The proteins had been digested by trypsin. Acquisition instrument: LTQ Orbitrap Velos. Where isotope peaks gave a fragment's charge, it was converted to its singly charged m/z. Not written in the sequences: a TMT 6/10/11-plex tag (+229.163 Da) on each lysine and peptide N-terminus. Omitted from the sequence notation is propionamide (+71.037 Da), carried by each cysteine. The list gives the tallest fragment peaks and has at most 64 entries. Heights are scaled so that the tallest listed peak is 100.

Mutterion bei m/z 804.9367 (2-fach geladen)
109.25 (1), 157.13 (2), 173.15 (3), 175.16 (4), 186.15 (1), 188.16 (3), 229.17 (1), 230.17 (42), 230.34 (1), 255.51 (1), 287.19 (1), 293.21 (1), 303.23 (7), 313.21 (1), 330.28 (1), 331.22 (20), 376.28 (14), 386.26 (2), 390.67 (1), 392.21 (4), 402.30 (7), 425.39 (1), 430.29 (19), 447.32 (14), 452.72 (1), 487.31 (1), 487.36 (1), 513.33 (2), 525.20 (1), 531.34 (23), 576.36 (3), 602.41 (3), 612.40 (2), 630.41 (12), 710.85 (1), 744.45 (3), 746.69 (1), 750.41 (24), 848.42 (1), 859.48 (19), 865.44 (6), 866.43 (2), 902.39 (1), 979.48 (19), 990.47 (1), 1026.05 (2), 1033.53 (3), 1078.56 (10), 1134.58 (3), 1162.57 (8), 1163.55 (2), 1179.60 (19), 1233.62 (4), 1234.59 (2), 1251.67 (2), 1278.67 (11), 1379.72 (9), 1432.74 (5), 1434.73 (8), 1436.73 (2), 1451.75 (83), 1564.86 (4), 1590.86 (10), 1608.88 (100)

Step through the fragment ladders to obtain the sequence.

The precursor at m/z 804.9367 with charge 2+ has a neutral mass of 1607.859 Da.

The y ladder begins at 19.018 (water plus a proton) and is read from the C-terminus:
y1 376.28: +357.26 = K(+229.16)
y2 447.32: +71.04 = A
y3 576.36: +129.04 = E
y4 750.41: +174.05 = C(+71.04)
y5 865.44: +115.03 = D
y6 979.48: +114.04 = N
y7 1078.56: +99.08 = V
y8 1179.60: +101.04 = T
y9 1278.67: +99.07 = V
The whole peptide (MH+) lies 330.20 above the last y ion, matching T with the terminal +229.16

b-ion series, N-terminus onward, starting at 1.007 (a proton):
b1 331.22: +330.21 = T with the terminal +229.16
b2 430.29: +99.07 = V
b3 531.34: +101.05 = T
b4 630.41: +99.07 = V
b5 744.45: +114.04 = N
b6 859.48: +115.03 = D
b7 1033.53: +174.05 = C(+71.04)
b8 1162.57: +129.04 = E
b9 1233.62: +71.05 = A
Subtract the last b ion from the whole peptide (MH+, less water): 357.24 = K(+229.16)

The matched peptide is TVTVNDCEAK, calculated mass 1607.859 Da.

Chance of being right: 0.99
Peak annotations:
y1	376.28
y2	447.32
y3	576.36
y4	750.41
y5	865.44
y6	979.48
y7	1078.56
y8	1179.60
y9	1278.67
b1	331.22
b2	430.29
b3	531.34
b4	630.41
b5	744.45
b6	859.48
b7	1033.53
b8	1162.57
b9	1233.62
b3-H2O	513.33
b4-H2O	612.40
a1	303.23
a2	402.30
a8	1134.58
parent	1608.88
intact tag	230.17